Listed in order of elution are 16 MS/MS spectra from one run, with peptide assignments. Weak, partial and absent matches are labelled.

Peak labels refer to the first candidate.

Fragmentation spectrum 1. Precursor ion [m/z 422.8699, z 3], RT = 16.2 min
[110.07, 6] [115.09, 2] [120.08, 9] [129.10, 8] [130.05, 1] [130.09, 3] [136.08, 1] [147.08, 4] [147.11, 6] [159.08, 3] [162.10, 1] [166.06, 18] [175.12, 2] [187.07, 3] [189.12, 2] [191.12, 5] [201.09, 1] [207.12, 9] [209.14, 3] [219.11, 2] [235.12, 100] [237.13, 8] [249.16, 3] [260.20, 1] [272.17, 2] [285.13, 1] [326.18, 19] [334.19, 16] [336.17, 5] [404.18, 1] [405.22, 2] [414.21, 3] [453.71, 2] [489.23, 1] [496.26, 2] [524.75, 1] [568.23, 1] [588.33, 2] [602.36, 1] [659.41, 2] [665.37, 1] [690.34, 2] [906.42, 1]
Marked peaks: 110.07 (immonium H), 120.08 (immonium F), 175.12 (y1), 191.12 (a2), 219.11 (b2), 272.17 (y2), 453.71 (y8^2+), 489.23 (y9^2+), 496.26 (y4), 524.75 (y10^2+), 690.34 (y6), 906.42 (y8)
Rank 1: AFAASEGHSHPR, 0.90
Modifications: none; Intensity explained: 13%; Cleavages seen: 7 of 11; Precursor neutral mass: 1265.588 Da; Peptide ends: one end was not made by the enzyme

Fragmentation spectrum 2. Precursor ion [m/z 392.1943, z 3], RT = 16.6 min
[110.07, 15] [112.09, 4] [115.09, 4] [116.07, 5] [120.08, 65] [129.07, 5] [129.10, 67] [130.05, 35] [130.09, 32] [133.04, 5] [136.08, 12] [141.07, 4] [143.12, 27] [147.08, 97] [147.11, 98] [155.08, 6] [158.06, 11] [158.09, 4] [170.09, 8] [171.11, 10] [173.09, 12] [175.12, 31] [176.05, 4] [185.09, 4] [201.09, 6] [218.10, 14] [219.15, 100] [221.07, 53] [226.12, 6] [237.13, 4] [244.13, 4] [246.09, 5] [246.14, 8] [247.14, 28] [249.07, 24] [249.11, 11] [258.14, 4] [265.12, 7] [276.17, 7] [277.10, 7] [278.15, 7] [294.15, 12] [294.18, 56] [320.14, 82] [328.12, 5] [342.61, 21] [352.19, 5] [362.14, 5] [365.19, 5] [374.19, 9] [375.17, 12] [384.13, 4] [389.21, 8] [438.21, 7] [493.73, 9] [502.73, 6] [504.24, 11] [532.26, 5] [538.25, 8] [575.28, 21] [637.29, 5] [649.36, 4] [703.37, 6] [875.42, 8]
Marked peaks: 112.09 (immonium R-NH3), 143.12 (a2), 158.09 (y1-NH3), 171.11 (b2), 175.12 (y1), 352.19 (y6^2+), 389.21 (y3), 438.21 (y8^2+), 493.73 (y9-H2O^2+), 502.73 (y9^2+), 504.24 (y4), 538.25 (y10^2+), 575.28 (y5), 703.37 (y6), 875.42 (y8)
Rank 1: VAEGDKADVDR, 0.90
Modifications: none; Intensity explained: 14%; Cleavages seen: 8 of 10; Precursor neutral mass: 1173.561 Da; Peptide ends: one end was not made by the enzyme

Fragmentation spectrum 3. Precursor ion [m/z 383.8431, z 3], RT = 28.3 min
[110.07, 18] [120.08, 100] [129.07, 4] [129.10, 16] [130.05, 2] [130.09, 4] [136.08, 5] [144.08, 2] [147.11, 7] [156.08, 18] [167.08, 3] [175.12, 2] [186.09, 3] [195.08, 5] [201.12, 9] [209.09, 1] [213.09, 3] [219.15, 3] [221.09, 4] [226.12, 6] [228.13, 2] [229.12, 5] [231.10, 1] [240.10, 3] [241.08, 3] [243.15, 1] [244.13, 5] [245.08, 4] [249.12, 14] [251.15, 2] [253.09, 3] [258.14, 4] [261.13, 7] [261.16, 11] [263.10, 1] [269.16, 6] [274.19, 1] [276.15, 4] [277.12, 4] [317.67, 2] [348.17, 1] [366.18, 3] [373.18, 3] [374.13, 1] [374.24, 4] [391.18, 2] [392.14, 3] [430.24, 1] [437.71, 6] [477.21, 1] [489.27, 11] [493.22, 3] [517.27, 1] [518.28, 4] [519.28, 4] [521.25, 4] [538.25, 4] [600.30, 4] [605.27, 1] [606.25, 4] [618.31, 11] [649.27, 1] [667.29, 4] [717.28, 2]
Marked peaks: 110.07 (immonium H), 156.08 (y1), 231.10 (a2), 241.08 (b2-H2O), 251.15 (y2-H2O), 261.13 (y4^2+), 269.16 (y2), 317.67 (y5^2+), 366.18 (y3-H2O), 373.18 (y6-H2O^2+), 437.71 (y7-NH3^2+), 521.25 (y4)
Rank 1: EEQELHDIH, 0.95
Modifications: none; Intensity explained: 19%; Cleavages seen: 4 of 8; Precursor neutral mass: 1148.507 Da; Peptide ends: one end was not made by the enzyme

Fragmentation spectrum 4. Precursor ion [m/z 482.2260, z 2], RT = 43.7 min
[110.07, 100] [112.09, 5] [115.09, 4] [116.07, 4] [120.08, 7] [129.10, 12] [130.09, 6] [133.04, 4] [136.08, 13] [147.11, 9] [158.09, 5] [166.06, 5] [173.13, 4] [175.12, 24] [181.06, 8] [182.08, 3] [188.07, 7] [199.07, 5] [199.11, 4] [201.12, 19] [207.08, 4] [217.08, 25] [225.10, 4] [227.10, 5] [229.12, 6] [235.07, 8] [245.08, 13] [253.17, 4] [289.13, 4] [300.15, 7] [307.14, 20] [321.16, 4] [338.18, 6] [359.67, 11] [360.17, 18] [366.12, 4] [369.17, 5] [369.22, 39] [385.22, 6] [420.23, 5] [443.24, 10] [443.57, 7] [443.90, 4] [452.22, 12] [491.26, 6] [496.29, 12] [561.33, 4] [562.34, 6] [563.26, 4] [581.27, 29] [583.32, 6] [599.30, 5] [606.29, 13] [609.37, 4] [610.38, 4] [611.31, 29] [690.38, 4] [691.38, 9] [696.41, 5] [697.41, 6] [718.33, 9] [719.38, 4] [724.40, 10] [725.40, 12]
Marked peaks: 129.10 (y1-H2O), 130.09 (y1-NH3), 133.04 (immonium C(cam)), 147.11 (y1), 217.08 (a2), 245.08 (b2), 289.13 (y2-H2O), 307.14 (y2), 420.23 (y3), 491.26 (y4), 606.29 (y5)
Rank 1: DEIDAIC[Carbamidomethyl]K, 0.95
Modifications: carbamidomethylation on C7; Intensity explained: 18%; Cleavages seen: 6 of 7; Precursor neutral mass: 962.437 Da; Peptide ends: one end was not made by the enzyme

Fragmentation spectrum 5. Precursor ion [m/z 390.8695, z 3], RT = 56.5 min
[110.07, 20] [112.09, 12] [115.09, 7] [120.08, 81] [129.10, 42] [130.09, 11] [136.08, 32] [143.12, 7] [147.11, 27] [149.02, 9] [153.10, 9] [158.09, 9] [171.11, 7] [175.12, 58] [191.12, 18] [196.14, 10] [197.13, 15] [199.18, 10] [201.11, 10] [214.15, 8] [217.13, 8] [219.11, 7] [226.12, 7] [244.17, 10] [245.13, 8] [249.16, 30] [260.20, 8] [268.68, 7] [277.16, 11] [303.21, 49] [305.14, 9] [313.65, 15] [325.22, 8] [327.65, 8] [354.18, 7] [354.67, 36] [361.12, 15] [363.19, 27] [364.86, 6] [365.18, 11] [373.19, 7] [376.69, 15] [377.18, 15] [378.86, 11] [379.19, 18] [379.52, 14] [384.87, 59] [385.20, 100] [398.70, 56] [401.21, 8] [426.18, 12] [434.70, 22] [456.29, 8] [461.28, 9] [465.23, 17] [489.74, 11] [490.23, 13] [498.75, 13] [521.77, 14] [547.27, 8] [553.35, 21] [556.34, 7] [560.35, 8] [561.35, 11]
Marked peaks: no ion series assigned
Rank 1: unknown
Precursor neutral mass: 1169.587 Da

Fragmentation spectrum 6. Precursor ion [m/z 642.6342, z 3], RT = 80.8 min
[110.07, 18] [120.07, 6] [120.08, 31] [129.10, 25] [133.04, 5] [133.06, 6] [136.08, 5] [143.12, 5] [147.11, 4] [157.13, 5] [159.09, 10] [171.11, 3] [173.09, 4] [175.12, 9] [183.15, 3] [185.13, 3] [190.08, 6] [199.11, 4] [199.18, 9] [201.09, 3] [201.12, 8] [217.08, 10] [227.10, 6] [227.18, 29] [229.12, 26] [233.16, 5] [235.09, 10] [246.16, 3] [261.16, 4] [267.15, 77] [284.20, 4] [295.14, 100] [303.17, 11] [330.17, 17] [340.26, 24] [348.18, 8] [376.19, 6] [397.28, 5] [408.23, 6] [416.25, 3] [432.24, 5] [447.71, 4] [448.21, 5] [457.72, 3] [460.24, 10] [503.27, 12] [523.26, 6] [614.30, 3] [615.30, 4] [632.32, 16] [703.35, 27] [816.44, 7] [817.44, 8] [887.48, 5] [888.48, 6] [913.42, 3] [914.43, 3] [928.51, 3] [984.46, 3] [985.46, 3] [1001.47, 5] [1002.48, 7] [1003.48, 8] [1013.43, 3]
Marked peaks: 110.07 (immonium H), 129.10 (y1-H2O), 133.04 (immonium C(cam)), 147.11 (y1), 159.09 (immonium W), 173.09 (y3-H2O^2+), 460.24 (y4), 1013.43 (y8)
Rank 1: KVPEWC[Carbamidomethyl]LDDWHPSEK, 0.40; else anything else, 0.60
Precursor neutral mass: 1924.881 Da

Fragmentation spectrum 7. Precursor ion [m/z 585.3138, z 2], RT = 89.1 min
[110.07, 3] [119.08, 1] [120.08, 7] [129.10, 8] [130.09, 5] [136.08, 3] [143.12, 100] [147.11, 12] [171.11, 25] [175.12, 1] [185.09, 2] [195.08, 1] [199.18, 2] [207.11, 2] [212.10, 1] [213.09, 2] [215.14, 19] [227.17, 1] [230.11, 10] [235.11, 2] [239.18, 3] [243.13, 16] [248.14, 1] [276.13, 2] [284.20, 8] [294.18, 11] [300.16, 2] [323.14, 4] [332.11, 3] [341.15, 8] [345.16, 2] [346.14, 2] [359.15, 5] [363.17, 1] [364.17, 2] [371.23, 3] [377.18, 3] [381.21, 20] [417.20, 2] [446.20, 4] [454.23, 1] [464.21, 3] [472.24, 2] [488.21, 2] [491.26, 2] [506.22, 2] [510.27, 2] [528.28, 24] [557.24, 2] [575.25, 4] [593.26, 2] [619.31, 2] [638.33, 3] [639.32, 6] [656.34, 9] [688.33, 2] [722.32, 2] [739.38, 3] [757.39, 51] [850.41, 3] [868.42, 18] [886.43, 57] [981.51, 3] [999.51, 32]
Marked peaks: 120.08 (immonium F), 129.10 (y1-H2O), 130.09 (y1-NH3), 143.12 (a2), 147.11 (y1), 171.11 (b2), 199.18 (internal-II-CO), 207.11 (internal-FS-CO), 212.10 (internal-TQ-H2O), 215.14 (internal-IE-CO), 227.17 (internal-II), 230.11 (internal-TQ), 235.11 (internal-FS), 243.13 (internal-IE), 248.14 (internal-QF-CO), 276.13 (internal-QF), 284.20 (b3), 294.18 (y2), 341.15 (internal-ETQ-H2O), 345.16 (internal-QFS-H2O), 359.15 (internal-ETQ), 363.17 (internal-QFS), 377.18 (internal-TQF), 381.21 (y3), 464.21 (internal-TQFS), 472.24 (internal-IETQ), 491.26 (y8-H2O^2+), 506.22 (internal-ETQF), 510.27 (y4-H2O), 528.28 (y4), 638.33 (y5-H2O), 639.32 (y5-NH3), 656.34 (y5), 739.38 (y6-H2O), 757.39 (y6), 868.42 (y7-H2O), 886.43 (y7), 981.51 (y8-H2O), 999.51 (y8)
Rank 1: GIIETQFSFK, 0.99
Modifications: none; Intensity explained: 90%; Cleavages seen: 8 of 9; Precursor neutral mass: 1168.613 Da; Peptide ends: one end was not made by the enzyme

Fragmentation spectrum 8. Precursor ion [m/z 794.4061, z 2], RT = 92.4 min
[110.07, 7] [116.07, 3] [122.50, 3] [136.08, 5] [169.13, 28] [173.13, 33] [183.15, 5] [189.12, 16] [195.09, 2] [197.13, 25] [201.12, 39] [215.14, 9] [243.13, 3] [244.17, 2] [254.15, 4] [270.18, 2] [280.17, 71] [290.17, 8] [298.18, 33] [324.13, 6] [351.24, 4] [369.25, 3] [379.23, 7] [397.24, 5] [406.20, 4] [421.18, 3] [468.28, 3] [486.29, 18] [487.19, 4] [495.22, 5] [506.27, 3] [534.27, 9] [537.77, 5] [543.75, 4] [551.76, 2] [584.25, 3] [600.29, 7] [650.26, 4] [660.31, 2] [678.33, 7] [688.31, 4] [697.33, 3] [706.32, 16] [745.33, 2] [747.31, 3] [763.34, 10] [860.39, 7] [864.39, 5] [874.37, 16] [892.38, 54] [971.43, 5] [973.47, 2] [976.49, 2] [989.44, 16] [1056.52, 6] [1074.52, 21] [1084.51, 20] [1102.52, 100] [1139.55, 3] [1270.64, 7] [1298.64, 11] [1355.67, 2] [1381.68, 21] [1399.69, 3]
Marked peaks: 110.07 (immonium H), 136.08 (immonium Y), 169.13 (internal-PV-CO), 173.13 (internal-VT-CO), 189.12 (y2), 195.09 (internal-HG), 197.13 (internal-PV), 201.12 (internal-VT), 215.14 (a2), 243.13 (b2), 280.17 (internal-PVT-H2O), 290.17 (y3), 298.18 (internal-PVT), 324.13 (internal-HGE), 397.24 (internal-PVTV), 406.20 (b3), 421.18 (internal-HGEP), 468.28 (y5-H2O), 486.29 (y5), 487.19 (internal-YHGE), 495.22 (b8^2+), 551.76 (b9^2+), 600.29 (b10^2+), 678.33 (a5), 688.31 (b5-H2O), 706.32 (b5), 745.33 (b6-H2O), 763.34 (b6), 864.39 (a7), 874.37 (b7-H2O), 892.38 (b7), 971.43 (b8-H2O), 989.44 (b8), 1074.52 (a9), 1084.51 (b9-H2O), 1102.52 (b9), 1270.64 (a11), 1298.64 (b11), 1381.68 (b12-H2O), 1399.69 (b12)
Rank 1: EIYYHGEPIPVTVA, 0.99
Modifications: none; Intensity explained: 88%; Cleavages seen: 10 of 13; Precursor neutral mass: 1586.798 Da; Peptide ends: one end was not made by the enzyme

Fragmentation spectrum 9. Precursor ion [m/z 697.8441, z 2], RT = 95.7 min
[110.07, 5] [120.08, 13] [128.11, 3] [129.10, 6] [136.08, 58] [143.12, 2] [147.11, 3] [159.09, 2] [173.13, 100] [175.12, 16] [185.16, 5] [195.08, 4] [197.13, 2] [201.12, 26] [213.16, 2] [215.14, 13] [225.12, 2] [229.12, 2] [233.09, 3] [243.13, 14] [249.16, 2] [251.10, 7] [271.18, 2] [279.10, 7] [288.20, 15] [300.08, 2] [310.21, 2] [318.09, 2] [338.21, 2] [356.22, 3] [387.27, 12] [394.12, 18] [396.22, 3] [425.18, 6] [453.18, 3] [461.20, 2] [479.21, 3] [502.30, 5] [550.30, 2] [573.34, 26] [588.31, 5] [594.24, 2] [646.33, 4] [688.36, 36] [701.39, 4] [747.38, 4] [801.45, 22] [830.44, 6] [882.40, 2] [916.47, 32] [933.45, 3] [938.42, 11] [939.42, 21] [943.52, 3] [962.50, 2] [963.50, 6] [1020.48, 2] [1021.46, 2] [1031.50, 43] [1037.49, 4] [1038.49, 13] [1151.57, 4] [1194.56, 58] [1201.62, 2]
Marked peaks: 136.08 (immonium Y), 173.13 (a2), 175.12 (y1), 185.16 (internal-VL-CO), 201.12 (b2), 213.16 (internal-VL), 229.12 (internal-DI), 251.10 (internal-YD-CO), 271.18 (y2-NH3), 279.10 (internal-YD), 288.20 (y2), 387.27 (y3), 394.12 (internal-YDD), 461.20 (b4-H2O), 479.21 (b4), 502.30 (y4), 573.34 (y5), 594.24 (b5), 688.36 (y6), 801.45 (y7), 916.47 (y8), 1031.50 (y9), 1194.56 (y10)
Rank 1: SIYDDIDADVLR, 0.99
Modifications: none; Intensity explained: 71%; Cleavages seen: 10 of 11; Precursor neutral mass: 1393.674 Da; Peptide ends: one end was not made by the enzyme

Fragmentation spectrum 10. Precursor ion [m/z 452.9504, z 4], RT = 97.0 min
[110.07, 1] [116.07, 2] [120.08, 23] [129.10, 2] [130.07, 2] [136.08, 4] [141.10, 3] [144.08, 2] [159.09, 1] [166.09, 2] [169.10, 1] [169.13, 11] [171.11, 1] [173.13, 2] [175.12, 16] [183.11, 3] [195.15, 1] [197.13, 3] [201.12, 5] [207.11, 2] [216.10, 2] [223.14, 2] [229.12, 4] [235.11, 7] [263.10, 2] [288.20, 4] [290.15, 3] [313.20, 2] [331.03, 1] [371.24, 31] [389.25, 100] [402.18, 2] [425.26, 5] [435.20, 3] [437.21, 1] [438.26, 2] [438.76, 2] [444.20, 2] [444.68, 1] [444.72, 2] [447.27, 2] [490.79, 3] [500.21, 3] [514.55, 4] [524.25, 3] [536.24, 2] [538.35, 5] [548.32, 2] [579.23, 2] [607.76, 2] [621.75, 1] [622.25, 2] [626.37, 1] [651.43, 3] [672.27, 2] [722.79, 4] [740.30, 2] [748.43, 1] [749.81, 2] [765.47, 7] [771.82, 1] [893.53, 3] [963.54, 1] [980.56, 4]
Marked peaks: 120.08 (immonium F), 136.08 (immonium Y), 141.10 (a2), 169.10 (b2), 175.12 (y1), 290.15 (y2), 437.21 (y3), 524.25 (y4), 579.23 (y9^2+), 672.27 (y11^2+), 722.79 (y12^2+)
Rank 1: APVPTGEVYFADSFDR + a calcium ion in place of two protons (+37.947 Da) (site open), 0.75; else anything else, 0.25
Precursor neutral mass: 1807.772 Da

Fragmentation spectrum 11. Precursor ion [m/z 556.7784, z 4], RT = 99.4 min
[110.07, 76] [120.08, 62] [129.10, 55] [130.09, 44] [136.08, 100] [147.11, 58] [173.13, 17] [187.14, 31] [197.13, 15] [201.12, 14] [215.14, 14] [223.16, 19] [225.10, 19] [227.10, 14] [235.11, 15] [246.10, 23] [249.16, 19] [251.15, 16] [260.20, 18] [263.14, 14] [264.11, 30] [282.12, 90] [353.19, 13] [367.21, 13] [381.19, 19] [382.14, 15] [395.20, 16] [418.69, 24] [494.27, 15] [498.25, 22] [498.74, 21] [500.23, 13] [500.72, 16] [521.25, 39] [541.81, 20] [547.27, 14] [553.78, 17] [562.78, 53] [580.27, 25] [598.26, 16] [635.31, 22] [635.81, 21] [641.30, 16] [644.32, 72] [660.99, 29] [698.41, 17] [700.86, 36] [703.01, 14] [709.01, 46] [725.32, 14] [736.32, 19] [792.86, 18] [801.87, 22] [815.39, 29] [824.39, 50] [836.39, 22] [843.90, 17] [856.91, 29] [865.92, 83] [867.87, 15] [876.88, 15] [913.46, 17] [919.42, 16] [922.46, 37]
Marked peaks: 110.07 (immonium H), 129.10 (a2), 130.09 (y1-NH3), 136.08 (immonium Y), 147.11 (y1), 173.13 (internal-SL-CO), 187.14 (y3^2+), 197.13 (internal-IT-H2O), 201.12 (internal-SL), 215.14 (internal-IT), 223.16 (internal-HI-CO), 225.10 (internal-SH), 251.15 (internal-HI), 260.20 (y2), 264.11 (internal-GSH-H2O), 282.12 (internal-GSH), 353.19 (a4), 381.19 (b4), 395.20 (internal-GSHI), 494.27 (b5), 553.78 (y10-H2O^2+), 562.78 (y10^2+), 635.31 (y11-H2O^2+), 635.81 (y11-NH3^2+), 644.32 (y11^2+), 660.99 (y18^3+), 700.86 (y12^2+), 709.01 (y20^3+), 815.39 (y15^2+), 824.39 (b9), 856.91 (y16-H2O^2+), 865.92 (y16^2+), 913.46 (y17-H2O^2+), 922.46 (y17^2+)
Rank 1: VGSHITGGDIYGIVNENSLIK and a calcium ion in place of two protons (+37.947 Da), position not fixed by the fragments, 0.90
Precursor neutral mass: 2223.084 Da

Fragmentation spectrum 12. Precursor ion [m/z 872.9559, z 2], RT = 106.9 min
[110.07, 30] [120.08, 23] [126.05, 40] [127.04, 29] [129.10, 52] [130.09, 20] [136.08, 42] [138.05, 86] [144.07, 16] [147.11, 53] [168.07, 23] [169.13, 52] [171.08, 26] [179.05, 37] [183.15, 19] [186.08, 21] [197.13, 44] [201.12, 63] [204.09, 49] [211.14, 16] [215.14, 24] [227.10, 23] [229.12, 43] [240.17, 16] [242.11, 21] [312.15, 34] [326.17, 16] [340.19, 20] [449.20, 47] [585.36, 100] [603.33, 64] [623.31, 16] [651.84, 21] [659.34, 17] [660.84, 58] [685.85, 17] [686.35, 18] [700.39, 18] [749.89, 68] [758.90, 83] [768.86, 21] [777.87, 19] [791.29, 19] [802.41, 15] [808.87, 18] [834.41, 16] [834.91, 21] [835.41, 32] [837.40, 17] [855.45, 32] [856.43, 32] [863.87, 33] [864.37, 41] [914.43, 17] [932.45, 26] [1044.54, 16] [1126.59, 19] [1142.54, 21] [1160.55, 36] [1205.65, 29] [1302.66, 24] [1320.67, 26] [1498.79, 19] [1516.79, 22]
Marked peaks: 129.10 (y1-H2O), 130.09 (y1-NH3), 147.11 (y1), 201.12 (a2), 229.12 (b2), 312.15 (internal-PVD), 326.17 (b3), 340.19 (internal-PEL), 585.36 (y5), 603.33 (y11^2+), 651.84 (y12-H2O^2+), 660.84 (y12^2+), 749.89 (y14-H2O^2+), 758.90 (y14^2+), 837.40 (y7), 1142.54 (b11-H2O), 1160.55 (b11), 1205.65 (y11), 1302.66 (y12-H2O), 1320.67 (y12), 1498.79 (y14-H2O), 1516.79 (y14)
Rank 1: VEPVDGVVLVDPELVK with a calcium ion in place of two protons (+37.947 Da) (unlocalised), 0.40; else anything else, 0.60
Precursor neutral mass: 1743.897 Da

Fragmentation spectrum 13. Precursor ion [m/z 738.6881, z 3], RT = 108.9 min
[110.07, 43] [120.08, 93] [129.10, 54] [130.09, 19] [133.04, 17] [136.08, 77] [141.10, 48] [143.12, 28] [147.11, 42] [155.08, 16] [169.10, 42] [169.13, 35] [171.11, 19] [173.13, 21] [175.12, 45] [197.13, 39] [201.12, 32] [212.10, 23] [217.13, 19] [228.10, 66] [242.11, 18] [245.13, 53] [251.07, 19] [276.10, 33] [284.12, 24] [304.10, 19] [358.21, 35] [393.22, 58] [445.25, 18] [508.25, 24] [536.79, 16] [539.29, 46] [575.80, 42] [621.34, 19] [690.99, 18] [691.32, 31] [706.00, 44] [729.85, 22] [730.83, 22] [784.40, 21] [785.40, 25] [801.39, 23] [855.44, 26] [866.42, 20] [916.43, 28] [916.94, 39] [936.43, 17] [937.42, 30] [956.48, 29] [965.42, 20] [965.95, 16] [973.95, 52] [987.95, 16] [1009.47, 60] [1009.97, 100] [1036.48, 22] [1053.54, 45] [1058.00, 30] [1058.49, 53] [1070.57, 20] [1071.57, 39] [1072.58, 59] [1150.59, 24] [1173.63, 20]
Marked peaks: 120.08 (immonium F), 133.04 (immonium C(cam)), 136.08 (immonium Y), 169.13 (a2), 175.12 (y1), 197.13 (b2), 284.12 (internal-PAD), 393.22 (y3), 508.25 (y4), 575.80 (y10^2+), 621.34 (y5), 784.40 (y6), 855.44 (y7), 916.43 (y16^2+), 916.94 (y16^2+ isotope), 956.48 (y8), 973.95 (y17^2+), 1009.47 (y18^2+), 1009.97 (y18^2+ isotope), 1053.54 (y9), 1058.00 (y19^2+), 1058.49 (y19^2+ isotope), 1150.59 (y10)
Rank 1: VPADTEVVC[Carbamidomethyl]APPTAYIDFAR with a sodium ion in place of a proton (+21.982 Da) (unlocalised), 0.90
Precursor neutral mass: 2213.042 Da

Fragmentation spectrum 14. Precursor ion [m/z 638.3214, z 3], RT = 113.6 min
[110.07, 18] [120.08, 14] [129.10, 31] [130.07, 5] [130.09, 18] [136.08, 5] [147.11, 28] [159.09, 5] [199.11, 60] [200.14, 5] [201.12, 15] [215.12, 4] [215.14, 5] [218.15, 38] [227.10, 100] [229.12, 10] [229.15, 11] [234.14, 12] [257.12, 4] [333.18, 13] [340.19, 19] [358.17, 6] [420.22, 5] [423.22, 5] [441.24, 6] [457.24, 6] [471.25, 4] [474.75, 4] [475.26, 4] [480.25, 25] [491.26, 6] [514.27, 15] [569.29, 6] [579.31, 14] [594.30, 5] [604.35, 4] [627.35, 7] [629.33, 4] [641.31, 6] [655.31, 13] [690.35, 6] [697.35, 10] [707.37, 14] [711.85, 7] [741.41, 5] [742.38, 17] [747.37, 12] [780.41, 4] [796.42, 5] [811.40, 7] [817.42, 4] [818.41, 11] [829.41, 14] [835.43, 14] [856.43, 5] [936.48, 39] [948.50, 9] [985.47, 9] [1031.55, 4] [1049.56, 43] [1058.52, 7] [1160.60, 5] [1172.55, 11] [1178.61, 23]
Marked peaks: 110.07 (immonium H), 129.10 (y1-H2O), 130.09 (y1-NH3), 147.11 (y1), 159.09 (immonium W), 234.14 (y2), 420.22 (y3), 491.26 (y4), 514.27 (b5-H2O), 627.35 (b6-H2O), 655.31 (b12^2+), 711.85 (b13^2+), 741.41 (y6), 742.38 (b7), 747.37 (b14^2+), 811.40 (b8-H2O), 818.41 (y15-NH3^2+), 829.41 (b8), 856.43 (y7), 985.47 (y8), 1172.55 (b11)
Rank 1: M[Oxidation]IALSID[Dehydrated]SVEDHLAWSK, 0.50; else M[Oxidation]IALS[Dehydrated]IDSVEDHLAWSK, 0.25; else M[Oxidation]IALSIDS[Dehydrated]VEDHLAWSK, 0.10; else anything else, 0.15
Precursor neutral mass: 1911.942 Da

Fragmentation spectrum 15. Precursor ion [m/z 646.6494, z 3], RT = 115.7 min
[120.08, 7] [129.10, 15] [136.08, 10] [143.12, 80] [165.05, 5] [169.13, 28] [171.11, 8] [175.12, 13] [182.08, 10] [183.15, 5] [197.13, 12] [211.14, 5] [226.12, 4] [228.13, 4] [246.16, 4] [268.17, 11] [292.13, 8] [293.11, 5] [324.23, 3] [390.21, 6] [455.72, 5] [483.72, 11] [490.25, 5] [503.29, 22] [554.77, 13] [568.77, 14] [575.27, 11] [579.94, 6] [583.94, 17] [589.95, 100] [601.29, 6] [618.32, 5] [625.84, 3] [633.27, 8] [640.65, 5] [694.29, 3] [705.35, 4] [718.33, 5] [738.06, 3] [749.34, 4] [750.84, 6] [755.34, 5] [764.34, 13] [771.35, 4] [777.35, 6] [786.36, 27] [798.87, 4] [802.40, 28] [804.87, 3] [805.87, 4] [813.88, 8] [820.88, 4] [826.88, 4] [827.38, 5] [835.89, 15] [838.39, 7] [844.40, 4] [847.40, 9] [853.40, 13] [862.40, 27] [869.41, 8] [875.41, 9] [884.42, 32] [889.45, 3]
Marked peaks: 143.12 (a2), 169.13 (internal-PV-CO), 171.11 (b2), 175.12 (y1), 183.15 (internal-LP-CO), 197.13 (internal-PV), 211.14 (internal-LP), 246.16 (y2), 268.17 (b3), 390.21 (y4), 503.29 (y5), 589.95 (y17^3+), 601.29 (y6-NH3), 618.32 (y6), 640.65 (precursor-H2O^3+), 694.29 (y13^2+), 705.35 (y7), 750.84 (y14^2+), 777.35 (y15-H2O^2+), 786.36 (y15^2+), 802.40 (y8), 826.88 (y16-H2O^2+), 827.38 (y16-NH3^2+), 835.89 (y16^2+), 875.41 (y17-H2O^2+), 884.42 (y17^2+)
Rank 1: GLPVALVTSMEPSDLSGAR with a calcium ion in place of two protons (+37.947 Da) (unlocalised), 0.90
Precursor neutral mass: 1936.926 Da

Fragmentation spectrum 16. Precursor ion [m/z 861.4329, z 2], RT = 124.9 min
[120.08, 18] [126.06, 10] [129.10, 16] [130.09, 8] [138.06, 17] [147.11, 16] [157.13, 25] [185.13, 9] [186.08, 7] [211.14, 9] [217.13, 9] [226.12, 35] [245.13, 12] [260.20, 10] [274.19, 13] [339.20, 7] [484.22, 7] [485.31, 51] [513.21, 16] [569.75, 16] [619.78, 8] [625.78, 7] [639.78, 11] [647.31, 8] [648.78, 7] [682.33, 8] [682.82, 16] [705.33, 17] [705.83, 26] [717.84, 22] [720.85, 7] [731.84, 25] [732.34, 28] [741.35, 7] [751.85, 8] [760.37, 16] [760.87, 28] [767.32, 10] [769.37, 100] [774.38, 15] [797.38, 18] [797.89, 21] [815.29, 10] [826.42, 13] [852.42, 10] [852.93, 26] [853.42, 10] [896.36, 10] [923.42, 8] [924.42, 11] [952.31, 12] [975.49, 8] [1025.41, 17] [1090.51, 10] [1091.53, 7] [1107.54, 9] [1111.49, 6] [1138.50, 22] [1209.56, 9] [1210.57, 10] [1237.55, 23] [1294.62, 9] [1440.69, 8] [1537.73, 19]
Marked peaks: 120.08 (immonium F), 129.10 (y1-H2O), 130.09 (y1-NH3), 147.11 (y1), 157.13 (a2), 185.13 (b2), 211.14 (internal-LP), 217.13 (internal-PF-CO), 226.12 (internal-PQ), 245.13 (internal-PF), 260.20 (y2), 339.20 (internal-PQI), 485.31 (y4), 647.31 (y10^2+), 720.85 (y11^2+), 760.37 (y12-H2O^2+), 760.87 (y12-NH3^2+), 769.37 (y12^2+), 852.42 (precursor-H2O^2+), 852.93 (precursor-NH3^2+), 896.36 (b7), 975.49 (y8-H2O), 1025.41 (b8), 1090.51 (y9-NH3), 1107.54 (y9), 1138.50 (b9), 1209.56 (a10), 1210.57 (a10 isotope), 1237.55 (b10), 1440.69 (y11), 1537.73 (y12)
Rank 1: ALPFWNEEIVPQIK, carrying a calcium ion in place of two protons (+37.947 Da) at an undetermined site, 0.90
Precursor neutral mass: 1720.851 Da

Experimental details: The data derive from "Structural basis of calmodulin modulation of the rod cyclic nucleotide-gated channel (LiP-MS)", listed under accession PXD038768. The sample material stems from Bos taurus. Experimental condition: material: rod outer segment membranes. The sample was digested using trypsin. Instrument: Orbitrap Exploris 480, HCD.